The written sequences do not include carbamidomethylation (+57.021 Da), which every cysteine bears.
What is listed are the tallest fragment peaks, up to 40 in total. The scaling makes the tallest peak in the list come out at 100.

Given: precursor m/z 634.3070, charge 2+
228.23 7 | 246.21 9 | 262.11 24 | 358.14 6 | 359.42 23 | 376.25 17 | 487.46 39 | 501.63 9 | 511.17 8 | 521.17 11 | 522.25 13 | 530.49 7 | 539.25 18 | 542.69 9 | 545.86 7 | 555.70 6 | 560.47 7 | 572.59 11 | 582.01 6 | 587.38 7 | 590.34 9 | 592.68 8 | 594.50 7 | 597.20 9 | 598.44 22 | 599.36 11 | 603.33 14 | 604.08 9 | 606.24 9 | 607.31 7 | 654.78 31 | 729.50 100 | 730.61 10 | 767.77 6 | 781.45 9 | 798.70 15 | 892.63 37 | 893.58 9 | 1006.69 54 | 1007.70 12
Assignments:
mz,ion
246.21,y2
359.42,y3
487.46,y4
729.50,y6
892.63,y7
1006.69,y8
262.11,b2
376.25,b3
539.25,b4
781.45,b6
228.23,y2-H2O
598.44,y5-H2O
358.14,b3-H2O
521.17,b4-H2O
522.25,b4-NH3
511.17,a4
599.36,y5-H2O M+1
730.61,y6 M+1
893.58,y7 M+1
1007.70,y8 M+1
Match: CTNYLEQIAR
Est. probability: 99%
Competing matches: nothing close
Mods: only the fixed ones
Calculated monoisotopic mass: 1266.6027 Da
Precursor mass error: -2.5 ppm
Backbone bonds with an ion: 6 of 9
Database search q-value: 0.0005
Protein match: Secretory 16, isoform I (Sec16, X2JEM2)
Protein positions: 1594-1603
Measured neutral mass: 1266.599 Da

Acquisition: The material is from Drosophila melanogaster. tagged TIM or PER with kinases, plus PRL-1 or PRL-1 dsRNA. Experimental condition: strain: S2; material: cells, immunoprecipitated gel band. The proteins were cleaved with trypsin. Acquisition details: instrument LTQ Orbitrap Elite, fragmentation CID. The fragment scans are low resolution (about ±0.5 m/z).